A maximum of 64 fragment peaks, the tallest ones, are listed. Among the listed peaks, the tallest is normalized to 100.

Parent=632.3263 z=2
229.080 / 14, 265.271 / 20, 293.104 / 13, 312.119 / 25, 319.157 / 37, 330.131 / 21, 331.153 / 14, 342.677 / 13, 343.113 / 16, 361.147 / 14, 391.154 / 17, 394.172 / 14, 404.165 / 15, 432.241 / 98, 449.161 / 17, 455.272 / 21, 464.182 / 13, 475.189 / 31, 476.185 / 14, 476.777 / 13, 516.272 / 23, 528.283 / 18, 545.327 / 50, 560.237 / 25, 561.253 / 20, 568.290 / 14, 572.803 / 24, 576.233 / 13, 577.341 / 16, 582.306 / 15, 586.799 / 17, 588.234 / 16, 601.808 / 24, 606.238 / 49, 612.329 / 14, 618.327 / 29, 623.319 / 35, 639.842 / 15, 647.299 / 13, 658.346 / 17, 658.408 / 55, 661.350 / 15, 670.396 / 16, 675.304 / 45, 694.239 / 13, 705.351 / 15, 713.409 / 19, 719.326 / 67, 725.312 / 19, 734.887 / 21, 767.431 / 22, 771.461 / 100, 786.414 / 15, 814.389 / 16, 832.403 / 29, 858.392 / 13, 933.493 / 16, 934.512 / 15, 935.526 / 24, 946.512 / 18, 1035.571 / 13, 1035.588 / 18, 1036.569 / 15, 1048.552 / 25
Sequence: DVDFELIKVEG (0.45)
What each peak is:
312.119	b3-H2O
330.131	b3
432.241	y4
516.272	y9-H2O 2+
545.327	y5
588.234	b5-H2O
606.238	b5
623.319	p-H2O 2+
658.408	y6
719.326	b6
814.389	b7-H2O
832.403	b7
934.512	y8

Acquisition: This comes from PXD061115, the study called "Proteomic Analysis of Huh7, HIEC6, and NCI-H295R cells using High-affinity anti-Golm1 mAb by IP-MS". Sample origin: Homo sapiens. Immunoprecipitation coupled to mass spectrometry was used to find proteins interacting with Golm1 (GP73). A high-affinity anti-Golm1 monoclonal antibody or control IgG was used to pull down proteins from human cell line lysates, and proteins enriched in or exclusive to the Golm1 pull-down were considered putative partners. Protein cleavage by trypsin. MS/MS acquired on Bruker Daltonics timsTOF series.